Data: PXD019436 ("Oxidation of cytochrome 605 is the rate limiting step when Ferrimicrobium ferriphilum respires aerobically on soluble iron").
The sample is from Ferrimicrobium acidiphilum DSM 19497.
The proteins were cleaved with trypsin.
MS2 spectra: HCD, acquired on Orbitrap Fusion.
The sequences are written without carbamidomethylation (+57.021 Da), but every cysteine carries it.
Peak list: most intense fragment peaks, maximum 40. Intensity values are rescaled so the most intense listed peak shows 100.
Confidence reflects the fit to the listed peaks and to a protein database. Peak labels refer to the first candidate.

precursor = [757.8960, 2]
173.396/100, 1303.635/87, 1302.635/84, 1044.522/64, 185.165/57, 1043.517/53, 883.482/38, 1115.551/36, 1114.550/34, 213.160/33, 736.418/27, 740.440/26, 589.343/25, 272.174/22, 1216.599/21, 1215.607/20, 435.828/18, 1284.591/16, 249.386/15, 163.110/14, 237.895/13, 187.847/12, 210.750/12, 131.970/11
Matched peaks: 272.17 = y2 +PR, 589.34 = y5 +GFL, 736.42 = y6 +F, 883.48 = y7 +F, 1043.52 = y8 +C, 1114.55 = y9 +A, 1215.61 = y10 +T, 1302.64 = y11 +S, 213.16 = b2 +VI, 185.17 = a2, 1044.52 = y8 iso1, 1115.55 = y9 iso1, 1303.64 = y11 iso1
Peptide matches:
1. VISTACFFGFLPR [99%]
Chemical formula: C72H107N17O17S | Monoisotopic mass: 1513.7752 Da | Precursor mass error: +1.5 ppm | Bonds covered: 8 of 12 | Neutral mass: 1513.777 Da